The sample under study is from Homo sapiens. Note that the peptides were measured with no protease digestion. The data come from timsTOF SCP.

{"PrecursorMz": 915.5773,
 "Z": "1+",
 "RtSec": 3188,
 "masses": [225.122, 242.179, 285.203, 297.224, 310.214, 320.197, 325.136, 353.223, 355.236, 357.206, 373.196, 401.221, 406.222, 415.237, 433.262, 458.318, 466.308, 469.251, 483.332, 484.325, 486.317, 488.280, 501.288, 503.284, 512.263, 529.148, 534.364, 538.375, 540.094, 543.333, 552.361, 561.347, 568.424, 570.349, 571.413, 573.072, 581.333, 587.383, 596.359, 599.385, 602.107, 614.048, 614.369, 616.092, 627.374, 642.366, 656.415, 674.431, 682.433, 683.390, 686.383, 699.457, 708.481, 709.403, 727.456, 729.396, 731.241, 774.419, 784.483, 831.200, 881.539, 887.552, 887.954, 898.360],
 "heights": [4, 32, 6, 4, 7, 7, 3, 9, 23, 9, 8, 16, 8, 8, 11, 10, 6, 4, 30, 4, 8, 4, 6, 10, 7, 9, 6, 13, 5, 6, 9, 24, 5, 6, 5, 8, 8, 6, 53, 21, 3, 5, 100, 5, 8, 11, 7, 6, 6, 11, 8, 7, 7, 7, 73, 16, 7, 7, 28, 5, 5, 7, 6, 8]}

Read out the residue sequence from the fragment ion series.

The precursor m/z of 915.5773 at charge 1+ translates to a neutral mass of 914.570 Da.

The b-ion series, read from the N-terminus, with a start of 1.007 (one proton):
b? 355.236: +354.229 = an unresolved gap
b? 483.332: +128.096 = K
b? 614.369: +131.037 = M
b? 727.456: +113.087 = L/I
b? 784.483: +57.027 = G
From the end of the b ladder to the whole peptide (MH+, less water): 113.08 = L/I

So far the sequence reads {354.229}KMLGL, with masses in place of the unread parts. Mass does not tell L from I, so L stands for either.

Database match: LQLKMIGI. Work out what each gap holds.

The gap of 354.229 is LQL, calculated 354.227.
The peptide's calculated mass is 914.562 Da.

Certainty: almost certain
Peak labels:
355.24 b3
415.24 y4-H2O
466.31 b4-NH3
483.33 b4
486.32 int(LKMI)
501.29 int(QLKM)
561.35 y5
596.36 b5-H2O
614.37 b5
674.43 y6
699.46 a6
727.46 b6
784.48 b7